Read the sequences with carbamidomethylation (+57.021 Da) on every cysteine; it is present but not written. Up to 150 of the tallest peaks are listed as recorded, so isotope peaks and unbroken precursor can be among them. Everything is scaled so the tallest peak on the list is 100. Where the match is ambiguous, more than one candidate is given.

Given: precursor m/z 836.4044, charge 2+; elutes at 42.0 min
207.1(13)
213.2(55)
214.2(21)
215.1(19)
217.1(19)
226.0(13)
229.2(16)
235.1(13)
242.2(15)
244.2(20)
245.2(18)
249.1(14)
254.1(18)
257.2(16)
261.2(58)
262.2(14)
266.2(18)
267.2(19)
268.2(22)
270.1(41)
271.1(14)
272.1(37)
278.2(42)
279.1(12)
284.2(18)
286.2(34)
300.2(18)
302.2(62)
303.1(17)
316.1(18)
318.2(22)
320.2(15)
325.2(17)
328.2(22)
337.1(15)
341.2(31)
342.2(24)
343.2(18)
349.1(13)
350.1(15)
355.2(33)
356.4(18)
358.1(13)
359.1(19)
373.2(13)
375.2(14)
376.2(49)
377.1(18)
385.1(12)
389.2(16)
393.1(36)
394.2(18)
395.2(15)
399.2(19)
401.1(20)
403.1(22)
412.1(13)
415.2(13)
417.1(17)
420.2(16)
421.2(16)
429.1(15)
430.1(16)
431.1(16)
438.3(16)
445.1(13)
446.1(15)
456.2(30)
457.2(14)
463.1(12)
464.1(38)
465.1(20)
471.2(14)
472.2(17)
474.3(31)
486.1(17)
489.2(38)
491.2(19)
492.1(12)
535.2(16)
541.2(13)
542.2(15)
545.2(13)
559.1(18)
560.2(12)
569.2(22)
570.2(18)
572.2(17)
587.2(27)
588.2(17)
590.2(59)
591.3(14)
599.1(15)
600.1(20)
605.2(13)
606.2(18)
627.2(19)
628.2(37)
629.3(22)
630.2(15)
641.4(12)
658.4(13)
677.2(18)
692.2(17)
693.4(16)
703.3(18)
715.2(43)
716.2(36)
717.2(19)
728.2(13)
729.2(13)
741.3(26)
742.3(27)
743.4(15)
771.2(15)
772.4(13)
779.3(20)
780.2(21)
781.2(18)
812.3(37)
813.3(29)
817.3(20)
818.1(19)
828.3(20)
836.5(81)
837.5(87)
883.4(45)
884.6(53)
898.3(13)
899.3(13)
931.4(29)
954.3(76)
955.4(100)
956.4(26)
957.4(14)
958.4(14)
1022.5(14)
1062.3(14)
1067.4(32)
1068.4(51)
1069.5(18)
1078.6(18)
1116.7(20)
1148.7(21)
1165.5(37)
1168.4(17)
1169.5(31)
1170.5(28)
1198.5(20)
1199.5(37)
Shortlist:
1. LATSTMIAAANYADMK 90%
PTMs: none | Molecular formula: C71H118N18O24S2 | Error: -3.9 ppm | Matched intensity: 17% | Cleavages seen: 12 of 15 | Protein: Regulatory protein RapK (rapK, O34930) | Residues: 174-189 | Taxon: Bacillus subtilis
Interpreted peaks: y9 (954.3); y8 (883.4); y2 (278.2); y4 (464.1); y7 (812.3); y3 (393.1); b3 (286.2); y10 (1067.4); b5 (474.3); b5-18 (456.2); b10 (931.4); b6-18 (587.2); y6 (741.3); b3-18 (268.2); y11 (1198.5); y5 (627.2); a5 or y4-18 (446.1); b6 (605.2); b4 (373.2)

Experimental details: This sample is of Bacillus subtilis subsp. subtilis NCIB 3610 = ATCC 6051 = DSM 10 origin. Recorded for this sample: strain: NCIB 3610; material: pellicle biofilm cells; time: 32 h. Digestion: trypsin. The peptide ions were fragmented by HCD. Low-resolution MS/MS; allow 0.5 m/z on fragment masses.